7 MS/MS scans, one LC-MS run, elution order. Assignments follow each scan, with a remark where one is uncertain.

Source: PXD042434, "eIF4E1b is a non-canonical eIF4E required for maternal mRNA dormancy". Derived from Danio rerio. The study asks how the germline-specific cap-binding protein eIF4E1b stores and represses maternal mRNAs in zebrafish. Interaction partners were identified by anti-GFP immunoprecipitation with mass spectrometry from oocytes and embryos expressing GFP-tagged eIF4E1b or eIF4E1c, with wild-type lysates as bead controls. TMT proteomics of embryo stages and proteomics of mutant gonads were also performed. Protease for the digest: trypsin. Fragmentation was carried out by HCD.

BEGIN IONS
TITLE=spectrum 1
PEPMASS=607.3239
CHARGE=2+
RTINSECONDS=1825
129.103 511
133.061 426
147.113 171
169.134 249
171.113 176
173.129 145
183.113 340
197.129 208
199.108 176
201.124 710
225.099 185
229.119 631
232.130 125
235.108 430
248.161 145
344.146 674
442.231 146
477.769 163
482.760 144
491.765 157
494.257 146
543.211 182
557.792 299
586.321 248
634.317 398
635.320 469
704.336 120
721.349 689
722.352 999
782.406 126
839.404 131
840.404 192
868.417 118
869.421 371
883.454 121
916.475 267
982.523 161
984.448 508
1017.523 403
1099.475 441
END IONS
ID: VPTSDKPGVTVN (95%)
Mods: none | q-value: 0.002 | Protein: Eukaryotic translation initiation factor 4 gamma 1a isoform X1 (eif4g1a, A0A8M3B020) | Precursor neutral mass: 1212.633 Da | Specificity: one end was not made by the enzyme
Annotated peaks:
y_1 133.061
y_2 232.130
y_6 586.321
y_9 916.475
y_10 1017.523
y_11(2+) 557.792
b_2 197.129
b_8 782.406
b_10 982.523
b_10(2+) 491.765
b_10-H2O(2+) 482.760
a_2 169.134

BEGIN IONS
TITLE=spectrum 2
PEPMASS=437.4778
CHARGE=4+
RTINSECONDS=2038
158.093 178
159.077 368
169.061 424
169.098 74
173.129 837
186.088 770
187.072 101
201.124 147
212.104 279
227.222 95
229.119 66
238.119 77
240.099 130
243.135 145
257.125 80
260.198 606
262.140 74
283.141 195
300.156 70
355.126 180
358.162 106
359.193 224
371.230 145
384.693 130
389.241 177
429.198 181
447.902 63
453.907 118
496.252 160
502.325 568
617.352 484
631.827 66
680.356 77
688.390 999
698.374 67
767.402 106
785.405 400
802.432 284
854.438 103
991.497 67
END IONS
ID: TVDAPASIHSASLHPDK as its M+1 isotope (99%)
Mods: none | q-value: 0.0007 | Protein: Serine-threonine kinase receptor-associated protein (strap, Q7ZW92) | Precursor neutral mass: 1745.882 Da (M+1 peak)
Annotated peaks:
y_2 262.140
y_3 359.193
y_4 496.252
y_7 767.402
y_8 854.438
y_9 991.497
y_12(2+) 631.827
y_13(2+) 680.356
y_13(3+) 453.907
b_2 201.124
a_2 173.129

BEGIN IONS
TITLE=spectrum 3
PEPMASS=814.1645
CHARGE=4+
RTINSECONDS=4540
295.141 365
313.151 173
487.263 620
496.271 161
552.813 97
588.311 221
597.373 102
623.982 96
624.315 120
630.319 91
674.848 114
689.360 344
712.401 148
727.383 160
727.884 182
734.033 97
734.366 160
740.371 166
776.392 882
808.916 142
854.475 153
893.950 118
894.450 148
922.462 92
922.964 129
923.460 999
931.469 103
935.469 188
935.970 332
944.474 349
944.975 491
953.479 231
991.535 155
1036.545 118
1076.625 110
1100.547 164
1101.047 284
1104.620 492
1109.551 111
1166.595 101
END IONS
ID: RVILN(+0.98)DAAHLPHDYSTTPGGTLFSTTPGGTR (85%)
Mods: deamidation on N5 | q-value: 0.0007 | Protein: Eukaryotic translation initiation factor 4E-binding protein 1 (eif4ebp1, Q6PFS8) | Precursor neutral mass: 3252.629 Da
Annotated peaks:
y_5 487.263
y_6 588.311
y_7 689.360
y_8 776.392
y_9 923.460
y_10 1036.545
y_14(2+) 674.848
b_5 597.373
b_6 712.401
b_8 854.475
b_9 991.535
b_9(2+) 496.271
b_10 1104.620
b_10(2+) 552.813
b_13(2+) 727.383
b_14(2+) 808.916
b_17(2+) 953.479
b_21(2+) 1109.551
b_16-H2O(2+) 893.950
b_16-NH3(2+) 894.450
b_17-H2O(2+) 944.474
b_21-H2O(2+) 1100.547
b_21-NH3(2+) 1101.047
a_10 1076.625
internal TPGG 313.151
b_13(2+) 13C 727.884
b_17-H2O(2+) 13C 944.975

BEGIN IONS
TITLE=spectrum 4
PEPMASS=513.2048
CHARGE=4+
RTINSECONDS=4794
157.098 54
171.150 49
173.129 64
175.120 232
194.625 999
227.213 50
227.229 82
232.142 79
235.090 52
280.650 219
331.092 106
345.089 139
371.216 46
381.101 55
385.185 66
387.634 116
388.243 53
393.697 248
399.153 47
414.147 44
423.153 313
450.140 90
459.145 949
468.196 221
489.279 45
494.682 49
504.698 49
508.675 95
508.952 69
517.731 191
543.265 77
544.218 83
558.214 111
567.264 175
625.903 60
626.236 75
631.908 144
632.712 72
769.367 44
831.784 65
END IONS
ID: GVSGSC(+45.99)NIDVVC(+45.99)PEGDGRR + a calcium ion in place of two protons (+37.947 Da) (site open) (40%)
Precursor neutral mass: 2048.790 Da
Annotated peaks:
y_1 175.120
y_3 388.243
y_3(2+) 194.625
y_5(2+) 280.650
y_7(2+) 393.697
y_8(2+) 468.196
y_9(2+) 517.731
y_10(2+) 567.264
y_17(3+) 631.908
b_2 157.098
y_3-NH3 371.216
y_5-NH3 543.265
y_7-NH3 769.367
y_7-NH3(2+) 385.185
p-NH3(4+) 508.952
internal PEGD 399.153

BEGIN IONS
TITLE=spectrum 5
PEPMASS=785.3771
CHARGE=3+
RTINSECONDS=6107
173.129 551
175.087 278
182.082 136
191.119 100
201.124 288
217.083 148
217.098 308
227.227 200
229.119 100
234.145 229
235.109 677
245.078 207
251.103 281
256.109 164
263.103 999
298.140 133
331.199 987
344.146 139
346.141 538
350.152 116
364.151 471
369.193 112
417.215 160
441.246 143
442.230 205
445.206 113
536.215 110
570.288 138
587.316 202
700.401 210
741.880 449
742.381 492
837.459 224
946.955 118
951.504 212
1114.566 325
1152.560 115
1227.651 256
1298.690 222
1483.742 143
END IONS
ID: FDTVEDFW(+15.99)ALYNHIQQPSK (70%)
Precursor neutral mass: 2353.109 Da
Annotated peaks:
y_2 234.145
y_3 331.199
y_5 587.316
y_6 700.401
y_7 837.459
y_8 951.504
y_9 1114.566
y_10 1227.651
y_11 1298.690
b_2 263.103
b_3 364.151
y_4-H2O 441.246
y_4-NH3 442.230
y_5-NH3 570.288
y_12-NH3 1483.742
y_12-H2O(2+) 741.880
b_3-H2O 346.141
b_4-H2O 445.206
a_2 235.109
internal TV-CO 173.129
internal TV 201.124
internal DT 217.083
internal VE 229.119
internal ED 245.078
internal VED 344.146
internal FW(+15.99) 350.152
internal DFW(+15.99)A 536.215
y_12-H2O(2+) 13C 742.381

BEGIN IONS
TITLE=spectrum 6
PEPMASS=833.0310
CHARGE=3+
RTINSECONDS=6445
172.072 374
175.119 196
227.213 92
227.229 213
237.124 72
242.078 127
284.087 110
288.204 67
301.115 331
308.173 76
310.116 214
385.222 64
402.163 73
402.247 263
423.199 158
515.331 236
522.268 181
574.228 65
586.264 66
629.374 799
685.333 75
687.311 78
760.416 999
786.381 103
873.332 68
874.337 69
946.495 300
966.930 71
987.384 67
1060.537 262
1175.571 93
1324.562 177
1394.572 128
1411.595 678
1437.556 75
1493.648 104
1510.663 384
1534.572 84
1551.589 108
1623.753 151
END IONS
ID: NGETYN[+0.9840]GHLVSC[+45.9877]DNWMNINLR (85%)
Protein: U6 snRNA-associated Sm-like protein LSm4 (lsm4, Q6P6E4) | Precursor neutral mass: 2496.071 Da
Annotated peaks:
y_1 175.119
y_2 288.204
y_3 402.247
y_4 515.331
y_5 629.374
y_6 760.416
y_7 946.495
y_8 1060.537
y_9 1175.571
y_10 1324.562
y_11 1411.595
y_12 1510.663
y_13 1623.753
y_16(2+) 966.930
b_2 172.072
b_3 301.115
b_4 402.163
b_8 874.337
b_13 1437.556
b_14 1551.589
y_3-NH3 385.222
y_11-NH3 1394.572
y_12-NH3 1493.648
b_3-NH3 284.087
b_14-NH3 1534.572
internal GHL 308.173
internal N[+0.9840]GH 310.116
internal N[+0.9840]GHL 423.199

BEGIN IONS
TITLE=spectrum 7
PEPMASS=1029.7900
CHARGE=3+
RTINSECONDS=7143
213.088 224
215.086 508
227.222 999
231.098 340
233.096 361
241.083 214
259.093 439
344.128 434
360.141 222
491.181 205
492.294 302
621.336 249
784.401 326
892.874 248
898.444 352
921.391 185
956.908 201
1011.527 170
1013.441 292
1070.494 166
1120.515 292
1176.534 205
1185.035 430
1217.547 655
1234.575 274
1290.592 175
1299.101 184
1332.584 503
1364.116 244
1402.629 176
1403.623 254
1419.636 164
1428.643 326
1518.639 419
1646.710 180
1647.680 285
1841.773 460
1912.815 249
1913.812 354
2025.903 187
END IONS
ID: MTEEEVETLLAGHEDAN[+0.9840]GC[+45.9877]INYEAFVR (90%)
Precursor neutral mass: 3086.348 Da
Annotated peaks:
y_4 492.294
y_5 621.336
y_6 784.401
y_7 898.444
y_8 1011.527
y_10 1217.547
y_11 1332.584
y_12 1403.623
y_13 1518.639
y_14 1647.680
y_15(2+) 892.874
y_16 1841.773
y_16(2+) 921.391
y_17 1912.815
y_17(2+) 956.908
y_18 2025.903
y_18(2+) 1013.441
y_20(2+) 1120.515
y_21(2+) 1185.035
y_22(2+) 1234.575
y_23(2+) 1299.101
b_2 233.096
b_4 491.181
b_2-H2O 215.086
b_3-H2O 344.128
internal TE-H2O 213.088
internal TE 231.098
internal EE-H2O 241.083
internal EE 259.093
internal TEE 360.141
y_17 13C 1913.812